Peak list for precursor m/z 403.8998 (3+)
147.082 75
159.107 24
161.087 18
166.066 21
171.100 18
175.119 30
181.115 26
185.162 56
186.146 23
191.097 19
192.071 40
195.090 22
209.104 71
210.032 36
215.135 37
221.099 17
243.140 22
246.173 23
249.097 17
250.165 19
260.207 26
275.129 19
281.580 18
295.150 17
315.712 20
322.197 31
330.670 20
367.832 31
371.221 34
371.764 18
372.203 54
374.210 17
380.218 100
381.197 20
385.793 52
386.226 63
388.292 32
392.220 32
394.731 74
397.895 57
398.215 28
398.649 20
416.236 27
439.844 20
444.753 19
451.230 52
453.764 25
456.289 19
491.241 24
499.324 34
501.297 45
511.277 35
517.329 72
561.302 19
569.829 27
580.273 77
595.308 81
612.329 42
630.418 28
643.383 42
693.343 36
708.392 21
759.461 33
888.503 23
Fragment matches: y3 at 388.292, y4 at 517.329, y5 at 630.418, y5++ at 315.712, y6 at 759.461, y7 at 888.503, y7++ at 444.753, y8++ at 501.297, y9++ at 569.829, y9+++ at 380.218, b2 at 209.104, b4 at 451.230, b5 at 580.273, y4-H2O at 499.324, y4-H2O++ at 250.165, precursor-H2O+++ at 397.895
Top hit: AHLEEIEKLK
Match confidence: firm, 99%
PTMs: none | Chemical formula: C54H92N14O17 | Backbone bonds with an ion: 7 of 9 | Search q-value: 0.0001 | Protein: Uncharacterized protein (TGME49_244470, S8GFE9) | Species: Toxoplasma gondii | Precursor neutral mass: 1208.678 Da

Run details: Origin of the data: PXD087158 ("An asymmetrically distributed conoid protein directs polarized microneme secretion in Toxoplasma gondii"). Sample species: Toxoplasma gondii ME49. Conditions of this sample: extract: streptavidin enrichment of biotinylated proteins, in-gel tryptic digest. The peptides come from proteins digested with trypsin.